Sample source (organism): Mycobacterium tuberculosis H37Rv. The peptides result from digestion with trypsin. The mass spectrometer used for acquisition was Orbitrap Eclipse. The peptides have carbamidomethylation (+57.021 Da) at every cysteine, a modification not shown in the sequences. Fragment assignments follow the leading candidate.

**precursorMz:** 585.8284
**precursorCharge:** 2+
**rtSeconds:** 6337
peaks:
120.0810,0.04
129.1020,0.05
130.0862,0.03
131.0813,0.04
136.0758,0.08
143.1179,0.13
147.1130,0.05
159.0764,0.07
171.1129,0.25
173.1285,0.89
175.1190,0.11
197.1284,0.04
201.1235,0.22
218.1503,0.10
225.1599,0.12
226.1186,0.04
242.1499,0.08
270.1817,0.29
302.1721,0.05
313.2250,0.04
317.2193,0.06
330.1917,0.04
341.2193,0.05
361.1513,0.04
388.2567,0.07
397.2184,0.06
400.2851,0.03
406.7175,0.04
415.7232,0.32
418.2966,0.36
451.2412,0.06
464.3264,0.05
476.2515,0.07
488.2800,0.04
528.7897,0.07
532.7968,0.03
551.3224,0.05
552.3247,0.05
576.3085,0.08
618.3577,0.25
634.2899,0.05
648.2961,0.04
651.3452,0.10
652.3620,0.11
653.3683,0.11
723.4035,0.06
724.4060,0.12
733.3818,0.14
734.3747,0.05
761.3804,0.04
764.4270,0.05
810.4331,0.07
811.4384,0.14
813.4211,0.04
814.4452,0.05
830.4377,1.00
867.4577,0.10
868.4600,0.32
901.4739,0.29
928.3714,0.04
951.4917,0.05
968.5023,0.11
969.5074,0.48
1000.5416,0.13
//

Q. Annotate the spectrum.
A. [(175.1190, "y1"), (618.3577, "y6"), (733.3818, "y7"), (830.4377, "y8"), (415.7232, "y8++"), (901.4739, "y9"), (451.2412, "y9++"), (1000.5416, "y10"), (171.1129, "b2"), (270.1817, "b3"), (341.2193, "b4"), (406.7175, "y8-H2O++"), (143.1179, "a2"), (313.2250, "a4"), (242.1499, "internal-AVA")]

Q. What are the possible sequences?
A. VAVAPDGTATLR [secure]
Probable co-eluting peptide: SLTGSATYAVAK (2+), giving y1 147.1130, b2 201.1235, y2 218.1503, b3 302.1721, y3 317.2193, y4 388.2567, y5 551.3224, y7 723.4035, y8 810.4331, y9 867.4577, y10 968.5023